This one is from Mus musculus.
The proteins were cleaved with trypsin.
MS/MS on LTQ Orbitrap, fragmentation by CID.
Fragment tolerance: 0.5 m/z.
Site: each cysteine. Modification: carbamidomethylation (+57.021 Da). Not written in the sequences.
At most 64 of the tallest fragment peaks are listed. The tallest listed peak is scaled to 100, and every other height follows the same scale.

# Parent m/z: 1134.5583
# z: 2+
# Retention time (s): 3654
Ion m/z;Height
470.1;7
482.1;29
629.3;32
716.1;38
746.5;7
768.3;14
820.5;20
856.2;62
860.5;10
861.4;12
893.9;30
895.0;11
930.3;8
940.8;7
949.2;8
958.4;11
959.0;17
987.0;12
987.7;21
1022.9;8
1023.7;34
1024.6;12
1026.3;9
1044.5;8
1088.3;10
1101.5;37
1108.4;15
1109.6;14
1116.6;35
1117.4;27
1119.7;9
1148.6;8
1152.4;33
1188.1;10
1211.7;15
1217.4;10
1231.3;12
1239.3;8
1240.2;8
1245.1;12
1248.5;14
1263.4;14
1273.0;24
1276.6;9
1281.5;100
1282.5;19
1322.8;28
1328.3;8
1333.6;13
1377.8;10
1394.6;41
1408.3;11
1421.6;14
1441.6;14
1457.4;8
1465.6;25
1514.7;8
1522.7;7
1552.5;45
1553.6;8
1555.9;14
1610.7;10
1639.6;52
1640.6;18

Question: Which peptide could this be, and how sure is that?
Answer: [-17.0265]-QLQEFSSAIEEYNSALAEKK
ID confidence: 99%

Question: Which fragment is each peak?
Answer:
* 746.5 = y7
* 860.5 = y8
* 1023.7 = y9
* 1152.4 = y10
* 1281.5 = y11
* 1394.6 = y12
* 1465.6 = y13
* 1552.5 = y14
* 1639.6 = y15
* 820.5 = y15(2+)
* 893.9 = y16(2+)
* 958.4 = y17(2+)
* 1022.9 = y18(2+)
* 482.1 = b4
* 629.3 = b5
* 716.1 = b6
* 1116.6 = b10
* 1408.3 = b12
* 1522.7 = b13
* 1263.4 = y11-18
* 856.2 = b8-18
* 1024.6 = y9 M+1
* 1117.4 = b10 M+1
* 1282.5 = y11 M+1
* 1553.6 = y14 M+1
* 1640.6 = y15 M+1

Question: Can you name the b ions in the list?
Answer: b4, b5, b6, b10, b12 and b13.

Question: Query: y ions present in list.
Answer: y7, y8, y9, y10, y11, y12, y13, y14, y15, y16, y17 and y18.